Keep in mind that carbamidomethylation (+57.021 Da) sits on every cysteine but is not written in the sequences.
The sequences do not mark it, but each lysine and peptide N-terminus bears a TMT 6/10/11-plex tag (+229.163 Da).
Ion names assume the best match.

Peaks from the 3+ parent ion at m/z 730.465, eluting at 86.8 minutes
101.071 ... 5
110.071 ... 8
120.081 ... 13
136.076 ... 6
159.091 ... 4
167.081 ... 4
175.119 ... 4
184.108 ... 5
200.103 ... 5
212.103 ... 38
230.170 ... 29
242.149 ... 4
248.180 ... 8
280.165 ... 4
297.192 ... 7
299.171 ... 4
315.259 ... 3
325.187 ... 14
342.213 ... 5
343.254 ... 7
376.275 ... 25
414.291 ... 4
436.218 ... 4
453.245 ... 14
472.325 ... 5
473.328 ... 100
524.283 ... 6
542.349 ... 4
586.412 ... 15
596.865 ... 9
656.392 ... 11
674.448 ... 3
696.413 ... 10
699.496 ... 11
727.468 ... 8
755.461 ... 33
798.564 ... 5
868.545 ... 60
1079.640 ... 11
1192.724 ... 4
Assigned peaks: y1 = 376.275, y2 = 473.328, y3 = 586.412, y4 = 699.496, y5 = 798.564, b1 = 343.254, b2 = 414.291, b3 = 542.349, b5 = 656.392, b6 = 755.461, b7 = 868.545, b9 = 1079.640, b10 = 1192.724, a1 = 315.259, a6 = 727.468, internal PN-CO = 184.108, internal AQ = 200.103, internal PN = 212.103, internal IQ = 242.149, internal QAV = 299.171, internal LPN = 325.187, internal PNIQ = 453.245, internal PNIQA = 524.283, immonium Q = 101.071, intact tag = 230.170
Interpretation: IAQGGVLPNIQAVLLPK
Confidence: high
Modifications: only the fixed ones; Molecular formula: C96[13C]8H179N23[15N]2O25; Matched intensity: 82%; Bond coverage: 13 of 16; Cleavage: one end was not made by the enzyme; Order not shown by the fragments: P8-N9, Q11-A12

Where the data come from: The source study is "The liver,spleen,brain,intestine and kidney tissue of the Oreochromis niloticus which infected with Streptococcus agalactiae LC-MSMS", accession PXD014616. Sample species: Oreochromis niloticus niloticus. Experimental condition: fraction: 10. Digested with trypsin. Note that the data were acquired on Q Exactive with HCD fragmentation.